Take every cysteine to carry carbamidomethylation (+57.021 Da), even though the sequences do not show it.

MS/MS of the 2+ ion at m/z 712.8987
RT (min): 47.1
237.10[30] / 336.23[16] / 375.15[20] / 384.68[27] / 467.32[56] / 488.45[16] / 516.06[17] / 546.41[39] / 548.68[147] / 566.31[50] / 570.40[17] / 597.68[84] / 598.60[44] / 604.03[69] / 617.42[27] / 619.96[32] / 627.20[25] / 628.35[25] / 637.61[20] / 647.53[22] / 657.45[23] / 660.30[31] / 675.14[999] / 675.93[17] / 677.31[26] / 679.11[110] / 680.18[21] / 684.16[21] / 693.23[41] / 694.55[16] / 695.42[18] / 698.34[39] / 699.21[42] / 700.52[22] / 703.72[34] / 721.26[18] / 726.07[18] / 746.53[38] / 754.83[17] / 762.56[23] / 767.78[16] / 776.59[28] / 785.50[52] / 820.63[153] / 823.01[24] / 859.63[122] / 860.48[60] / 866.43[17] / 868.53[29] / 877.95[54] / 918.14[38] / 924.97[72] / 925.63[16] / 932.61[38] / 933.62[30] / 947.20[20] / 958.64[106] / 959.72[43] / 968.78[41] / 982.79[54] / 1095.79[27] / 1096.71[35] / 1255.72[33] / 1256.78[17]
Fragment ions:
375.15  y3 +SLR
488.45  y4 +L
617.42  y5 +E
746.53  y6 +E
859.63  y7 +L
958.64  y8 +V
1095.79  y9 +H
548.68  y9++
597.68  y10++ +V
647.53  y11++ +V
467.32  b4
566.31  b5 +V
860.48  y7 iso1
959.72  y8 iso1
Peptide: MVVHVLEELSLR, 0.99
Modifications: none | Molecular formula: C63H109N17O18S | Precursor error: -2.0 ppm | Share of listed intensity explained: 24% | Bonds covered: 9 of 11 | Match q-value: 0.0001 | From protein: Uncharacterized protein (Tb08.5H5.480, Q57UJ2) | Position in protein: 1373-1384 | Organism: Trypanosoma brucei | Measured neutral mass: 1423.783 Da | Residues whose order the peaks leave open: S10-R12

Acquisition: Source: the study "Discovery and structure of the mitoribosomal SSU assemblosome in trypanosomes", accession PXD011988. Sample organism: Trypanosoma brucei brucei TREU927. Conditions of this sample: strain: TREU927; material: affinity-purified mitoribosomal small subunit assembly intermediate. The digesting enzyme was trypsin. The spectra were recorded on LTQ Orbitrap Elite. Fragment masses are of low resolution, good to about 0.5 m/z.